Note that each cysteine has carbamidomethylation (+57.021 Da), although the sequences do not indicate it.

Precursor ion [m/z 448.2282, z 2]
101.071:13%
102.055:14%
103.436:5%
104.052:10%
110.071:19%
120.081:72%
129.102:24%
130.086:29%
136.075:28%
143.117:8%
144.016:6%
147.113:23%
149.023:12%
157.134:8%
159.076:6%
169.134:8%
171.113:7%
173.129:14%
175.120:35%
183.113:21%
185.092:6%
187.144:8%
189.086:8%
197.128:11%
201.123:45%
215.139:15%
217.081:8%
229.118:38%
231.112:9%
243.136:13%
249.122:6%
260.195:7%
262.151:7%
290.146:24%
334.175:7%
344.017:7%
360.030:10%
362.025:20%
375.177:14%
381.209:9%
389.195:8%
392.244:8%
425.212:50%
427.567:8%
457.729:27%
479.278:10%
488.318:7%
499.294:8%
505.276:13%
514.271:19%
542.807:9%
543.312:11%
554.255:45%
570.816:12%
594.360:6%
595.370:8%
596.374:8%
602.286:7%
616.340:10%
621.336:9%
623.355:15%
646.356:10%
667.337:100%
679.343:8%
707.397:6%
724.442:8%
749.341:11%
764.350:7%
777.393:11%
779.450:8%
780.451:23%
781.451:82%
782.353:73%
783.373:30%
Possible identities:
#1 LDLEYSR [99%]
Calculated monoisotopic mass: 894.4447 Da | Error: -3.2 ppm | Intensity explained: 34% | Bond coverage: 6 of 6 | Residues the ladder does not order: none
Identified fragments: 175.120 (y1+); 262.151 (y2+); 425.212 (y3+); 554.255 (y4+); 667.337 (y5+); 334.175 (y5++); 782.353 (y6+); 229.118 (b2+); 764.350 (y6-H2O+); 201.123 (a2+); 102.055 (Imm-E); 136.075 (Imm-Y)

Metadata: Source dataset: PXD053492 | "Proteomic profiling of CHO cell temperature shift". The sample was sourced from Cricetulus griseus. The sample: strain: CHO-K1 (monoclonal antibody producing); material: cells; medium: SFM-II; treatment: temperature shift to 31 °C. Proteolysis: trypsin. How were the spectra acquired? On Orbitrap Eclipse, using HCD.